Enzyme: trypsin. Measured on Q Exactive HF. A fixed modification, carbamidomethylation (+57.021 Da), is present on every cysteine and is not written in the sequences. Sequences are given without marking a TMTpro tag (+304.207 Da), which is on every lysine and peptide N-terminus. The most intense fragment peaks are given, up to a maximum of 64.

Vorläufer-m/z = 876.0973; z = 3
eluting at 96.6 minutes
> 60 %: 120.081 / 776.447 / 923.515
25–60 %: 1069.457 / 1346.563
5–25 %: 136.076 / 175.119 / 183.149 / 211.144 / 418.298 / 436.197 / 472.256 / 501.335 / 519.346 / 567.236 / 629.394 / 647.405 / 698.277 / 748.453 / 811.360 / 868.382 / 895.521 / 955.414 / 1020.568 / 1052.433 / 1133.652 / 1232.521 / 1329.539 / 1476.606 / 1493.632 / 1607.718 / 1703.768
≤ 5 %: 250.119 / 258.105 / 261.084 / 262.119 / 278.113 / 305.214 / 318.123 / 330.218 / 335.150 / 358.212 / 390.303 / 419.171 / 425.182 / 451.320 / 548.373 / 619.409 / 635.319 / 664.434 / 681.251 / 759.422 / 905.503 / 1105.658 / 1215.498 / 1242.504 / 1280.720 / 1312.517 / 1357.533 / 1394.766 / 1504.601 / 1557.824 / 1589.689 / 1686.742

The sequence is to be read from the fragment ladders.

With a charge of 3+, the precursor at m/z 876.0973 amounts to 2625.270 Da as a neutral molecule.

Take water plus a proton (19.018) as the start and read the y series from the C-terminus:
y1 175.119: +156.101 = R
y2 335.150: +160.031 = C(+57.02)
y3 436.197: +101.047 = T
y4 567.236: +131.039 = M
y5 698.277: +131.041 = M
y6 811.360: +113.083 = L/I
y7 868.382: +57.022 = G
y8 955.414: +87.032 = S
y9 1069.457: +114.043 = N
y10 1232.521: +163.064 = Y
y11 1346.563: +114.042 = N
y12 1493.632: +147.069 = F
y14 1703.768: +210.136 = maybe L/I + P; order not shown
Last y -> MH+ (whole peptide): 922.51 = a gap, left open

b series, N-terminal end first, starting from the mass of a proton (1.007):
b1 418.298: +417.291 = L/I with the terminal +304.21
b2 519.346: +101.048 = T
b3 647.405: +128.059 = Q
b4 776.447: +129.042 = E
b5 923.515: +147.068 = F
b6 1020.568: +97.053 = P
b7 1133.652: +113.084 = L/I
b8 1280.720: +147.068 = F
b9 1394.766: +114.046 = N
b10 1557.824: +163.058 = Y

Peptide matched to the spectrum: ITQEFPLFNYNSGIMMTCR, computed mass 2625.271 Da. The masses do not tell L from I, so that choice is not read from the ladders.

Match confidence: 99%
Fragment assignments: 120.08: imm F, 136.08: imm Y, 175.12: y1, 183.15: PL-28 internal, 211.14: PL internal, 250.12: NY-28 internal, 262.12: FN internal, 278.11: NY internal, 305.21: tag ion, 318.12: y2-17, 335.15: y2, 358.21: FPL internal, 390.30: a1, 418.30: b1, 419.17: y3-17, 425.18: FNY internal, 436.20: y3, 472.26: PLFN internal, 501.34: b2-18, 519.35: b2, 567.24: y4, 619.41: a3, 629.39: b3-18, 635.32: PLFNY internal, 647.41: b3, 681.25: y5-17, 698.28: y5, 748.45: a4, 759.42: b4-17, 776.45: b4, 811.36: y6, 868.38: y7, 895.52: a5, 905.50: b5-18, 923.52: b5, 955.41: y8, 1020.57: b6, 1052.43: y9-17, 1069.46: y9, 1105.66: a7, 1133.65: b7, 1215.50: y10-17, 1232.52: y10, 1280.72: b8, 1329.54: y11-17, 1346.56: y11, 1394.77: b9, 1476.61: y12-17, 1493.63: y12, 1557.82: b10, 1589.69: y13-17, 1686.74: y14-17, 1703.77: y14